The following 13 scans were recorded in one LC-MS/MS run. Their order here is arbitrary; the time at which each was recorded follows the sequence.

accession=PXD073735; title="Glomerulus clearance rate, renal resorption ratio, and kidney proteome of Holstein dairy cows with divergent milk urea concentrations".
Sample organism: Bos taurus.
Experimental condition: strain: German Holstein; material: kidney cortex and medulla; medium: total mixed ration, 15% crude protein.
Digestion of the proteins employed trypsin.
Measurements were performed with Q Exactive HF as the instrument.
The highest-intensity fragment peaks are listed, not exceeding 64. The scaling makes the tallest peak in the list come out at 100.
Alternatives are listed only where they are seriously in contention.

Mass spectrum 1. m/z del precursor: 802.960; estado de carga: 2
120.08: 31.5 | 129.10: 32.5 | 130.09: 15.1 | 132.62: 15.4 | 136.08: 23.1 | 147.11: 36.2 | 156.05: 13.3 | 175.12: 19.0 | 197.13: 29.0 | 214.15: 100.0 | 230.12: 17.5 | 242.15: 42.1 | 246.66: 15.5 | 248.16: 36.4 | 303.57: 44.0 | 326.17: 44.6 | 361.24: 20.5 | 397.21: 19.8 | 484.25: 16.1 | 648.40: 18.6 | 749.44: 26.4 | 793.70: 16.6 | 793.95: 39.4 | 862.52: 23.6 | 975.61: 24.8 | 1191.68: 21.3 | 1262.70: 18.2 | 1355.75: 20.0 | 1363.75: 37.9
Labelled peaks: y1 147.11; y2 248.16; y3 361.24; y6 648.40; y7 749.44; y8 862.52; y9 975.61; y11 1191.68; y12 1262.70; y13 1363.75; b2 242.15; y1-18 129.10; y1-17 130.09; b3-17 326.17; b4-17 397.21; a2 214.15; parent-18^2 793.95
ID: QITASELLTSSIITK (prob. 0.99)
RT: 70.0 min

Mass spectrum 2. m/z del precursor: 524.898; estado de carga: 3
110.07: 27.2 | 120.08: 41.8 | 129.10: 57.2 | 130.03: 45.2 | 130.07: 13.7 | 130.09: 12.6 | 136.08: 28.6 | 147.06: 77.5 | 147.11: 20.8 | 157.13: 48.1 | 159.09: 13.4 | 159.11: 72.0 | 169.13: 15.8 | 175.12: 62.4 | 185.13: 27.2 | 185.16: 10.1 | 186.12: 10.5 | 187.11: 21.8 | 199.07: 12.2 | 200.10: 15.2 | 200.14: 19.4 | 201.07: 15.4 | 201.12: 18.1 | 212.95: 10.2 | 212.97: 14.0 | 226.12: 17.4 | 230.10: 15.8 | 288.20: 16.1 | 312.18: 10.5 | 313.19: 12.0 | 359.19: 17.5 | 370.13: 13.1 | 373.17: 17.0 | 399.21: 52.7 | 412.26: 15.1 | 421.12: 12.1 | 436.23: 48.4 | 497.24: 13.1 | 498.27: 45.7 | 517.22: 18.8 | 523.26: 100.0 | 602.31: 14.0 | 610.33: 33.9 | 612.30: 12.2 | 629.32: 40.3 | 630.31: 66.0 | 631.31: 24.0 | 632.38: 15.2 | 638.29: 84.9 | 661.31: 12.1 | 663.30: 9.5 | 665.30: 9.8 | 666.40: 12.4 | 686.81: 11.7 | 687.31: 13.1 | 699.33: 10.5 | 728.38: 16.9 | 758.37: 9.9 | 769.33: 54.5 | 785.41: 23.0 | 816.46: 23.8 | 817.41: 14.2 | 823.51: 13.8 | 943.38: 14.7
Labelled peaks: y1 175.12; y4 436.23; y5 523.26; y6 638.29; y7 769.33; y8 943.38; b3 373.17; b5 517.22; b6 630.31; b2-18 226.12; b6-18 612.30; a6 602.31; int C(+71.04)MD 421.12; imm(F) 120.08
ID: DKESGIC(+71.04)MDSGGFR (prob. 0.99)
RT: 38.3 min

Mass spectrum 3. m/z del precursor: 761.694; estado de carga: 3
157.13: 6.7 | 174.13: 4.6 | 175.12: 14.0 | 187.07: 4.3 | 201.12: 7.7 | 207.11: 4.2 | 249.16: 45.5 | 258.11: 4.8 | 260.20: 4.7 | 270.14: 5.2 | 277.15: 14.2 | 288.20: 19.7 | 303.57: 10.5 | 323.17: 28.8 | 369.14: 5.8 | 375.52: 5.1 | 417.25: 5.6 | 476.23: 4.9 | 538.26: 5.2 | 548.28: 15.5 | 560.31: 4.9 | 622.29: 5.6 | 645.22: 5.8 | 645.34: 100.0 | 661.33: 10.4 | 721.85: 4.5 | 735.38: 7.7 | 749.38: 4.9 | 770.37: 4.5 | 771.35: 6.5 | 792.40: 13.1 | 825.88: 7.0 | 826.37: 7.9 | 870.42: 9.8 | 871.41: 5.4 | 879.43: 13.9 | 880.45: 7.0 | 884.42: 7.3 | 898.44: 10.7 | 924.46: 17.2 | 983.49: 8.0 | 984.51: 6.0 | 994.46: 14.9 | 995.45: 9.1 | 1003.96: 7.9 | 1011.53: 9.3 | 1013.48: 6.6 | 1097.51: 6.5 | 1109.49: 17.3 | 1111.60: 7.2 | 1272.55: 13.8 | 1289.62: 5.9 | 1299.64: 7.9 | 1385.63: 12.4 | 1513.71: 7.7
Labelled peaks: y1 175.12; y2 288.20; y3 417.25; y4 548.28; y5 645.34; y5^2 323.17; y6 792.40; y7 879.43; y8 994.46; y9 1109.49; y10 1272.55; y11 1385.63; y12 1513.71; y13^2 825.88; y16^2 1003.96; b2 277.15; b6 770.37; b7 898.44; b8 1011.53; b10 1289.62; y16-17^2 995.45; a2 249.16; int EQ 258.11; y13^2+i 826.37
ID: YLEQVHQLYDDSFPMEIR (prob. 0.99)
RT: 73.5 min

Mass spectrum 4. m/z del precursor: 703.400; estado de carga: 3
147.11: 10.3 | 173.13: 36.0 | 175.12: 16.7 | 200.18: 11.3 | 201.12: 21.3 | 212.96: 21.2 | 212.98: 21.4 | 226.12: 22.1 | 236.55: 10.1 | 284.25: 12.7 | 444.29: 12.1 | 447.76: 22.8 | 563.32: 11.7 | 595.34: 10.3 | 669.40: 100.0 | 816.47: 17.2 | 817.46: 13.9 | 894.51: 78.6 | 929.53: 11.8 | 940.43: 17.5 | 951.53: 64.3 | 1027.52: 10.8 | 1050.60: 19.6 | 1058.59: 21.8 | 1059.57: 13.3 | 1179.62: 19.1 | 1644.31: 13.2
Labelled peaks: y1 175.12; y4 444.29; y6 669.40; y8 894.51; y8^2 447.76; y9 951.53; y10 1050.60; b2 201.12; b5 563.32; b8 816.47; b9 929.53; b10 1058.59; a2 173.13; int PQ 226.12
ID: SIAKYPVGIEVGPQPQGVLR (prob. 0.99)
RT: 54.8 min

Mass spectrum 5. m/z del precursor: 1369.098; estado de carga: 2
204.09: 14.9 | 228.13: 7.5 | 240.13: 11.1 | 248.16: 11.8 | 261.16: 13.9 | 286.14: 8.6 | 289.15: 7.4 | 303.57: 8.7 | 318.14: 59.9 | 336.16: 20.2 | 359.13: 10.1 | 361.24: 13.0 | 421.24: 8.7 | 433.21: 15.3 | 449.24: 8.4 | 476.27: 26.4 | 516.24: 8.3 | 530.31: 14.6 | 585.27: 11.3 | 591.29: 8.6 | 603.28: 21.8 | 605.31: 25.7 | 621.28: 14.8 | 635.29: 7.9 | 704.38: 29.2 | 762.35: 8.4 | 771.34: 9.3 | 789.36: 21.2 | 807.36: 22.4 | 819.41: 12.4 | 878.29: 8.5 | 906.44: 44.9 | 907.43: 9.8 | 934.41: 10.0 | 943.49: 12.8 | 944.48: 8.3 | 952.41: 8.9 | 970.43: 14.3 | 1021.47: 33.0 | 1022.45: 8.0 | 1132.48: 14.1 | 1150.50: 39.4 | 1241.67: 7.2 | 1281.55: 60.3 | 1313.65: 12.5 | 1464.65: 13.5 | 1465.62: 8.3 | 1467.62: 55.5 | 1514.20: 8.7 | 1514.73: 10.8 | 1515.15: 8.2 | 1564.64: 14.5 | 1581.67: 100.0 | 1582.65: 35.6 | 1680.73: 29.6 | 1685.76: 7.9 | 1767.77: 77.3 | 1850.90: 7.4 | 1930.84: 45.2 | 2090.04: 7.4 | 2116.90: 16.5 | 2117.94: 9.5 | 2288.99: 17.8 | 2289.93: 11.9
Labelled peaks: y2 248.16; y3 361.24; y4 476.27; y5 605.31; y6 704.38; y7 819.41; y8 906.44; y9 1021.47; y10 1150.50; y11 1281.55; y12 1467.62; y13 1581.67; y14 1680.73; y15 1767.77; y16 1930.84; y17 2116.90; y19 2288.99; b3 336.16; b4 449.24; b6 621.28; b7 807.36; b8 970.43; y13-17 1564.64; b3-18 318.14; b6-18 603.28; b7-18 789.36; b8-18 952.41; a4 421.24; int FL 261.16; int LGD 286.14; int GDW 359.13; int FLGD 433.21
ID: STFLGDWYSVNWMEDSDVEDLTK (prob. 0.99)
RT: 83.3 min

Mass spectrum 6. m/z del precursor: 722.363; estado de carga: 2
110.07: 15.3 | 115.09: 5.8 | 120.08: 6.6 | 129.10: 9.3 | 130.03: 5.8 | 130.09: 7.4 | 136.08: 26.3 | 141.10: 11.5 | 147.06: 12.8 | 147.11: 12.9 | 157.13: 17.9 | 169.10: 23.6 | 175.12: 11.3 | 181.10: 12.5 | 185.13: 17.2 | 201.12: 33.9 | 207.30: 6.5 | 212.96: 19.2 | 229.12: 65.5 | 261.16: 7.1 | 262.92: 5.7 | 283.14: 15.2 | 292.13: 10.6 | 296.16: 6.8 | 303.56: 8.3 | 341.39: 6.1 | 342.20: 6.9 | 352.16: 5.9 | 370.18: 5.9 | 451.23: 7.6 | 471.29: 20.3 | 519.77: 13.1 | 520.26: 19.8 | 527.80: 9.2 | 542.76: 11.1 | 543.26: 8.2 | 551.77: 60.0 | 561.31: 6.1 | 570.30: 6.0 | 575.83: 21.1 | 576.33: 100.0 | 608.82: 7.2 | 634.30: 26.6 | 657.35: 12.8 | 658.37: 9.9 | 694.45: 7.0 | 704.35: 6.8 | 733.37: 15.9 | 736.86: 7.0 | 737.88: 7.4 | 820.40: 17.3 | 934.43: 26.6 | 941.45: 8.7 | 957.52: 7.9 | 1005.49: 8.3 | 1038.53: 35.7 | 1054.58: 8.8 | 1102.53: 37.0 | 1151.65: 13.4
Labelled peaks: y1 175.12; y4 520.26; y5 634.30; y6 733.37; y7 820.40; y8 934.43; y9 1005.49; y10 1102.53; y10^2 551.77; b2 229.12; b3 342.20; y5-64 570.30; y10-64 1038.53; y10-64^2 519.77; y10-18^2 542.76; y10-17^2 543.26; a2 201.12; int PAN 283.14; int PANS 370.18
ID: DLLPANSVNPM(+15.99)TR (prob. 0.99)
RT: 48.0 min

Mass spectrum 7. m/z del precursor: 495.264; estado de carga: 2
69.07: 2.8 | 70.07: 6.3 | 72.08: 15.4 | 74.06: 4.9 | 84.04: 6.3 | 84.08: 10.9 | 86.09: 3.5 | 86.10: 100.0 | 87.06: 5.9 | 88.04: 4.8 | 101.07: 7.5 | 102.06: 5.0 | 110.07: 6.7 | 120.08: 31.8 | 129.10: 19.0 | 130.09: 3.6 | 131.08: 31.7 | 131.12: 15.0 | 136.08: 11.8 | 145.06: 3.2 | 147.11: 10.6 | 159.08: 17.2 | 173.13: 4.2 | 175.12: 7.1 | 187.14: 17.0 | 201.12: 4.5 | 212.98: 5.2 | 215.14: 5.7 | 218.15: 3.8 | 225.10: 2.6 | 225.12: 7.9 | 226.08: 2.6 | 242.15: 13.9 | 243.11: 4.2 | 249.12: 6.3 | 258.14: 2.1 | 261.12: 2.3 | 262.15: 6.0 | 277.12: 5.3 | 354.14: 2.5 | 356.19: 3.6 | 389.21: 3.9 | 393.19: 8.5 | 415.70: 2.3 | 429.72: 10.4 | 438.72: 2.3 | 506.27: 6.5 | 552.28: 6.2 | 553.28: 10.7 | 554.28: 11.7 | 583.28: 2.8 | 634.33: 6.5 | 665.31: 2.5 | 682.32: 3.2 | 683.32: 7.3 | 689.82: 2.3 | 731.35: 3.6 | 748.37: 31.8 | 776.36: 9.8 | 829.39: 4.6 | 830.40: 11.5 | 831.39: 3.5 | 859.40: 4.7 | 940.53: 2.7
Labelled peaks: y1 175.12; y2 262.15; y3 393.19; y4 506.27; y5 634.33; y6 748.37; y7^2 438.72; b2 242.15; b3 356.19; y6-17 731.35; y7-17 859.40; y7-18^2 429.72; b2-17 225.12; imm(Q-17) 84.04; imm(L/I) 86.10; imm(N) 87.06; imm(Q) 101.07
ID: IQNQLMSR (prob. 0.99)
RT: 24.8 min

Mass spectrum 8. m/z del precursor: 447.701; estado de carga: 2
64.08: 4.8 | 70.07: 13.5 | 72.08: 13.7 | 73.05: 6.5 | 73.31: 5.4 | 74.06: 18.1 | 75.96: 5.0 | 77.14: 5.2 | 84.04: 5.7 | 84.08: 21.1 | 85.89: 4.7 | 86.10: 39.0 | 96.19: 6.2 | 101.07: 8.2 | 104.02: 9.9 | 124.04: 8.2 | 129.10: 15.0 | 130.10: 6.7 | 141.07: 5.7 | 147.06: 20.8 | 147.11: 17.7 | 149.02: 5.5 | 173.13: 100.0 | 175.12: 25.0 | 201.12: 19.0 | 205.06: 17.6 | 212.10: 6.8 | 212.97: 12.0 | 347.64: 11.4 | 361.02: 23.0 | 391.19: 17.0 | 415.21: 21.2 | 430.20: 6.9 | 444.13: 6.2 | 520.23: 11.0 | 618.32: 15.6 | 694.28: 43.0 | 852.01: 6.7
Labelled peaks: y1 175.12; y3 391.19; y4 520.23; y5 694.28; y5^2 347.64; b2 201.12; a2 173.13; imm(E-18) 84.04; imm(L/I) 86.10
ID: SLC(+71.04)ESER (prob. 0.95)
RT: 11.7 min

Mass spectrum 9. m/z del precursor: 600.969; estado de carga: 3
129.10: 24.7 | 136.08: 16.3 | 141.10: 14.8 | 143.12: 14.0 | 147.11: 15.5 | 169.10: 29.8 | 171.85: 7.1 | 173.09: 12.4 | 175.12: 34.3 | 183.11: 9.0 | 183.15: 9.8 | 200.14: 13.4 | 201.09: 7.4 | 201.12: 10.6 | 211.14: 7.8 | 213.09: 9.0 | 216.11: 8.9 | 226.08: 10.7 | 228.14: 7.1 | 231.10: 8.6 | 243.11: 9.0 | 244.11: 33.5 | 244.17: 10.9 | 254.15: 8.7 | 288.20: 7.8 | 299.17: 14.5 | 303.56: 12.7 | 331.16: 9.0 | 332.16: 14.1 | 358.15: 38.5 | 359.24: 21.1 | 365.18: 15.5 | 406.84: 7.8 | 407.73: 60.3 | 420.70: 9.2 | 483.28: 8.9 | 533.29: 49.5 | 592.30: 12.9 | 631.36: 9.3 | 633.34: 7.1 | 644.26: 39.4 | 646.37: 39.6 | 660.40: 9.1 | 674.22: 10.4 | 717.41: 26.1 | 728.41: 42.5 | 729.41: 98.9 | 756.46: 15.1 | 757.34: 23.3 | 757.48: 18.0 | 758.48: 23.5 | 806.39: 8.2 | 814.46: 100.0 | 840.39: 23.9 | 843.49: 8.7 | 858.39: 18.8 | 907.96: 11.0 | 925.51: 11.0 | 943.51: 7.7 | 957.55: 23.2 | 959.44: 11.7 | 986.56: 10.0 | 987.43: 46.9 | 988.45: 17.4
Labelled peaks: y1 175.12; y2 288.20; y3 359.24; y4 533.29; y5 646.37; y6 717.41; y7 814.46; y7^2 407.73; y8 943.51; b6 644.26; b7 757.34; b8 858.39; b9 987.43; y8-18 925.51; b3-18 226.08; b8-18 840.39; b8-18^2 420.70; a9 959.44; int PA-28 141.10; int PA 169.10; int TE-18 213.09; int TE 231.10
ID: AGDREDITEPAIC(+71.04)ALR (prob. 0.99)
RT: 49.5 min

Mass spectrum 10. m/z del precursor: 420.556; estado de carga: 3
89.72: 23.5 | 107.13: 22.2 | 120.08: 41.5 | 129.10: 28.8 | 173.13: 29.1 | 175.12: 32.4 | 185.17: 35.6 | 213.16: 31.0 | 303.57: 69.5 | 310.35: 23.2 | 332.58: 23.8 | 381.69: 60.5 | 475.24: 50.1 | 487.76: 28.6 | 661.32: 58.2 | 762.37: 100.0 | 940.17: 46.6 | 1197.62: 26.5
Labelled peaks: y1 175.12; y3 475.24; y4 661.32; y5 762.37; y5^2 381.69; y7^2 487.76; int LV-28 185.17; int LV 213.16
ID: DGLLVTWYHR (prob. 0.99)
RT: 61.0 min

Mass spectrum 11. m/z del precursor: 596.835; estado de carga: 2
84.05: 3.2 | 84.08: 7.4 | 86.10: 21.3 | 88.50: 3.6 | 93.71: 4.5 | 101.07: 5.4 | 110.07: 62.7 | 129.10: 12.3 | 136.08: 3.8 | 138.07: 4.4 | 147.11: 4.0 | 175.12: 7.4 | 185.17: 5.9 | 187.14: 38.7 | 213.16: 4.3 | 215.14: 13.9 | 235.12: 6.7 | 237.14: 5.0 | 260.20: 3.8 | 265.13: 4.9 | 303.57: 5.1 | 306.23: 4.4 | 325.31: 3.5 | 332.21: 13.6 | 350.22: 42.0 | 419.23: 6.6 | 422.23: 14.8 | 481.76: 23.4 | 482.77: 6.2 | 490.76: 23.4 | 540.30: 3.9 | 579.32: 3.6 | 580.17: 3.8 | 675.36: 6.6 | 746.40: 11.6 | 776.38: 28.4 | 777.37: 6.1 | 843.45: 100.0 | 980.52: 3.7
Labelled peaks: y1 175.12; y5 675.36; y6 746.40; y7 843.45; y7^2 422.23; y8 980.52; y8^2 490.76; b2 213.16; b3 350.22; b3-18 332.21; a2 185.17; int HP 235.12; int VH 237.14; imm(Q-17) 84.05; imm(L/I) 86.10; imm(Q) 101.07; imm(H) 110.07
ID: LVHPALQQMR (prob. 0.99)
RT: 29.3 min

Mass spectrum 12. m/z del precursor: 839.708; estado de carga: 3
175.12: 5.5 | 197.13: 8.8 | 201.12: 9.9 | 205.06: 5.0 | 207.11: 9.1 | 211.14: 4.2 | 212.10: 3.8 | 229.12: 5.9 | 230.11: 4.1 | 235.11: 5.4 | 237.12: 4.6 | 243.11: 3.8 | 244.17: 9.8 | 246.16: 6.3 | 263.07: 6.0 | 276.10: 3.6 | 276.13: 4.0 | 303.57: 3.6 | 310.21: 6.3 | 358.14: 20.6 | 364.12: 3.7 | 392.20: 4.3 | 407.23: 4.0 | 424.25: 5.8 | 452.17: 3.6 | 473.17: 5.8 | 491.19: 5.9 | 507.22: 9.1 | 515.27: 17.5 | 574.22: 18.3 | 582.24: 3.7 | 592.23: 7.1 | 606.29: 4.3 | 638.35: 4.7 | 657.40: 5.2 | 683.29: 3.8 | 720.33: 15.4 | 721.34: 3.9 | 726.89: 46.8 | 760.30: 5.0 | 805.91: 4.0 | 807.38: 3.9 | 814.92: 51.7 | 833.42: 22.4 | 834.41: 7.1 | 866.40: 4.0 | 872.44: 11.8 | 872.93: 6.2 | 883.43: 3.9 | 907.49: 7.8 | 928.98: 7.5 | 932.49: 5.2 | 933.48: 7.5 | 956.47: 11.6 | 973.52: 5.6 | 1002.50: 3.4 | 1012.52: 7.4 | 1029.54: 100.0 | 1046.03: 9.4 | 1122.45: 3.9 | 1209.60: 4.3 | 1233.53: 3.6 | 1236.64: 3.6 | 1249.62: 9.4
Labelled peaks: y3 392.20; y4 507.22; y5 606.29; y6 720.33; y7 833.42; y8 932.49; y9 1029.54; y9^2 515.27; y11 1249.62; b2 229.12; b4 491.19; b5 592.23; y9-17 1012.52; b3-18 358.14; b4-18 473.17; b5-18 574.22; b6-18 760.30; a2 201.12; int PV 197.13; int M(+15.99)G 205.06; int NQ 243.11; int M(+15.99)D 263.07; int QM(+15.99) 276.10; int PVL 310.21; int M(+15.99)DT 364.12; int PVLN 424.25; int PVLNVD 638.35
ID: EVM(+15.99)DTWTNQM(+15.99)GYPVLNVDNMK (prob. 0.99)
RT: 67.9 min

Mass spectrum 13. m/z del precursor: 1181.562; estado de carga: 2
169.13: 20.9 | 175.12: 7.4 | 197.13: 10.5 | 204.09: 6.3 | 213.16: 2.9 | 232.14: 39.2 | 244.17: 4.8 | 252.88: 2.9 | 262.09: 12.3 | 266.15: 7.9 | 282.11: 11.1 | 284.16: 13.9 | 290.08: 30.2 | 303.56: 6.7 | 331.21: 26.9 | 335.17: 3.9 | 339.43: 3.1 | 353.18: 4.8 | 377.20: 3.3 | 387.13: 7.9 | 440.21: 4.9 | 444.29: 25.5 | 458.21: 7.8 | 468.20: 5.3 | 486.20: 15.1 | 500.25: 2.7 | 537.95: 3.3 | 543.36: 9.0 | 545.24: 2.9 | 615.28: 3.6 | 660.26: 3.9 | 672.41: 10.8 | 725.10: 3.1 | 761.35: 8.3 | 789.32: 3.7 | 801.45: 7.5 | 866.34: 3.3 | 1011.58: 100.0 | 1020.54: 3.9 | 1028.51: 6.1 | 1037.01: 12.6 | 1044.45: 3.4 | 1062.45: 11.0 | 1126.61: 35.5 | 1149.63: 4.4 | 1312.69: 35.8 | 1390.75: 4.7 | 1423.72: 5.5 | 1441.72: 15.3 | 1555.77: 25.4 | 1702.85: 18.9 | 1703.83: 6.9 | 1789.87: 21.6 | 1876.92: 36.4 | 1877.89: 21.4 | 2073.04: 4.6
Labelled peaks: y1 175.12; y2 232.14; y3 331.21; y4 444.29; y5 543.36; y6 672.41; y7 801.45; y9 1011.58; y10 1126.61; y11 1312.69; y12 1441.72; y13 1555.77; y14 1702.85; y15 1789.87; y16 1876.92; y18 2073.04; y18^2 1037.01; b2 290.08; b3 387.13; b4 486.20; y12-18 1423.72; y18-17^2 1028.51; b7-18 789.32; a2 262.09; a4 458.21; int PV-28 169.13; int PV 197.13; int VI 213.16; int PVS-18 266.15; int PVS 284.16
ID: DC(+71.04)PVSSFNEWDPLEEVIVGR (prob. 0.90)
RT: 84.1 min